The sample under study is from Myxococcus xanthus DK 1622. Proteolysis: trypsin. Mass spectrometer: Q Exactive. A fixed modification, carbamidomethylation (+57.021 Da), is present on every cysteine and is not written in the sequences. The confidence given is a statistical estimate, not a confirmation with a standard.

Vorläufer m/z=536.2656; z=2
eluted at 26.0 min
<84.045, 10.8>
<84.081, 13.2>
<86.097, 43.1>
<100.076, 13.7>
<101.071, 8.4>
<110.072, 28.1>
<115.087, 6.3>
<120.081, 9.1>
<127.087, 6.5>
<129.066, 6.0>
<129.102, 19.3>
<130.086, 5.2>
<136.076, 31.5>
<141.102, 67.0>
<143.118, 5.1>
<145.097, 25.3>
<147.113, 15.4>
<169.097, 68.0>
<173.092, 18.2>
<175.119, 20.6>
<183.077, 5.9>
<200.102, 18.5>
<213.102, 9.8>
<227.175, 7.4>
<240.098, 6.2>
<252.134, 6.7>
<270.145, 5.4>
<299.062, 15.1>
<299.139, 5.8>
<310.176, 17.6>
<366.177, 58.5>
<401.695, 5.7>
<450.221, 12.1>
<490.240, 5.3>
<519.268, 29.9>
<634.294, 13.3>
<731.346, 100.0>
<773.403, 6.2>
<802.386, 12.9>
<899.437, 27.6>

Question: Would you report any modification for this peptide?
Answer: No, none to report.

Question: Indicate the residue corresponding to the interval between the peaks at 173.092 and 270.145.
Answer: The gap equals 97.053 and corresponds to proline (P), which has a residue mass of 97.053.

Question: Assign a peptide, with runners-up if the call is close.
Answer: ATPAPDGTWR [0.99]

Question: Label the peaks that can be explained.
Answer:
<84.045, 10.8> n/a
<84.081, 13.2> n/a
<86.097, 43.1> n/a
<100.076, 13.7> n/a
<101.071, 8.4> n/a
<110.072, 28.1> n/a
<115.087, 6.3> n/a
<120.081, 9.1> n/a
<127.087, 6.5> n/a
<129.066, 6.0> n/a
<129.102, 19.3> n/a
<130.086, 5.2> n/a
<136.076, 31.5> n/a
<141.102, 67.0> int PA-CO
<143.118, 5.1> n/a
<145.097, 25.3> a2+
<147.113, 15.4> n/a
<169.097, 68.0> int PA
<173.092, 18.2> b2+
<175.119, 20.6> y1+
<183.077, 5.9> n/a
<200.102, 18.5> n/a
<213.102, 9.8> n/a
<227.175, 7.4> n/a
<240.098, 6.2> n/a
<252.134, 6.7> b3-H2O+
<270.145, 5.4> b3+
<299.062, 15.1> n/a
<299.139, 5.8> n/a
<310.176, 17.6> n/a
<366.177, 58.5> y6++
<401.695, 5.7> y7++
<450.221, 12.1> y8++
<490.240, 5.3> n/a
<519.268, 29.9> y4+
<634.294, 13.3> y5+
<731.346, 100.0> y6+
<773.403, 6.2> n/a
<802.386, 12.9> y7+
<899.437, 27.6> y8+

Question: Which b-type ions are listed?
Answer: b2 and b3.

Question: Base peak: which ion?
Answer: The peak at m/z 731.346 belongs to y6+, i.e. the last 6 residues (PDGTWR), charge 1+.

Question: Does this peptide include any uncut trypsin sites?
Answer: No site was missed.

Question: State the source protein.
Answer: Acyl-CoA dehydrogenase family protein (MXAN_0797, Q1DE63), residues 185 to 194.